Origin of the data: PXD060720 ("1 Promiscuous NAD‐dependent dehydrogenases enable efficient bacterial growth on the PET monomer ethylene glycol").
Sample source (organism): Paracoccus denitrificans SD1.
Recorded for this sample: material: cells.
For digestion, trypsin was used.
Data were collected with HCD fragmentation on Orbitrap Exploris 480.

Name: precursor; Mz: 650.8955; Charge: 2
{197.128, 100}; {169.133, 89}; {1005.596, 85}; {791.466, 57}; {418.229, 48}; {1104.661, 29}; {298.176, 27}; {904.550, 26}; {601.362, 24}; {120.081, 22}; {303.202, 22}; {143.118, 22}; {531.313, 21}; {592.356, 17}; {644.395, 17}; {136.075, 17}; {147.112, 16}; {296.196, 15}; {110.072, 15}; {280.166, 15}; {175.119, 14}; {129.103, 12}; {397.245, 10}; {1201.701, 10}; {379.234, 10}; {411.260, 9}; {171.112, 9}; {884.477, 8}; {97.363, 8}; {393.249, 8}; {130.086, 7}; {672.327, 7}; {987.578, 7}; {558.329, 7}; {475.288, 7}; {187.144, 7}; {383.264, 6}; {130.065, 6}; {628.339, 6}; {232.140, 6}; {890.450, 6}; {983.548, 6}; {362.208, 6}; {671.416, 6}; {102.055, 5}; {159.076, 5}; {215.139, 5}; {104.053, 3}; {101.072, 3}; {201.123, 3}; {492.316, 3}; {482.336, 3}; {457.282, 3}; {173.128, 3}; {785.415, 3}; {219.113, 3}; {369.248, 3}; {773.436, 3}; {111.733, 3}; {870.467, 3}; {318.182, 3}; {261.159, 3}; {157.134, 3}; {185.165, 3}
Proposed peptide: VPVTIFLIN[Deamidated]GVK (0.99)
Mods: deamidation on N9 | Formula: C63H105N13O16 | Matched intensity: 79% | Bond coverage: 10 of 11 | Protein match: RNA-binding protein Hfq (hfq, A1B9J4) | Residues: 21-32 | Organism: Paracoccus denitrificans | Precursor neutral mass: 1299.776 Da | Order not shown by the fragments: G10-V11
Fragment annotation: {"y1": 147.11, "y3": 303.20, "y4": 418.23, "y5": 531.31, "y6": 644.40, "y7": 791.47, "y8": 904.55, "y9": 1005.60, "y10": 1104.66, "y11++": 601.36, "b2": 197.13, "b3": 296.20, "b4": 397.25, "y1-H2O": 129.10, "y1-NH3": 130.09, "y9-H2O": 987.58, "y11-H2O++": 592.36, "b4-H2O": 379.23, "b5-H2O": 492.32, "a2": 169.13, "a4": 369.25, "internal VT-CO": 173.13, "internal TI-CO": 187.14, "internal VT": 201.12, "internal TI": 215.14, "internal IF": 261.16, "internal PVT-H2O": 280.17, "internal PVT": 298.18, "internal TIF": 362.21, "internal PVTI": 411.26, "internal TIFL": 475.29, "internal PVTIF": 558.33, "internal PVTIFL": 671.42, "Imm-F": 120.08}